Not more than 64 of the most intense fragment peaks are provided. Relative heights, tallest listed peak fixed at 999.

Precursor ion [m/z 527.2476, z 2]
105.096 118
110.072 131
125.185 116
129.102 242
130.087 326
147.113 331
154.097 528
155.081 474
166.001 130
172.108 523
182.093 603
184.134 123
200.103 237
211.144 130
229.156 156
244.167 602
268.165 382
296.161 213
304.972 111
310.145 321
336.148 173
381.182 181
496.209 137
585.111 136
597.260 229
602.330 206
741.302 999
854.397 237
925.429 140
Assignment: QAIGSTDAM[+31.9898]K, probable
Mods: dioxidation on M9; Formula: C41H72N12O18S; Monoisotopic mass: 1052.4808 Da; Backbone bonds with an ion: 8 of 9; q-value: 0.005; Species: Bacillus subtilis; Measured neutral mass: 1052.481 Da
Peaks accounted for: [(129.10, "y1-18"), (130.09, "y1-17"), (147.11, "y1"), (172.11, "a2"), (182.09, "b2-18"), (200.10, "b2"), (296.16, "b3-17"), (310.15, "y2"), (381.18, "y3"), (496.21, "y4"), (597.26, "y5"), (741.30, "y7"), (854.40, "y8"), (925.43, "y9")]

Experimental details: The material is from Bacillus subtilis subsp. subtilis str. 168. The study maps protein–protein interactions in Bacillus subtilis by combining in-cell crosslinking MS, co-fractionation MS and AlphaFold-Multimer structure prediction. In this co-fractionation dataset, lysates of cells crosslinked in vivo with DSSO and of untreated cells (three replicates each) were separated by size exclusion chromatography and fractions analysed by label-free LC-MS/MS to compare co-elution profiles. The sample: strain: 168. The proteins were cleaved with trypsin. Instrument of acquisition: Q Exactive.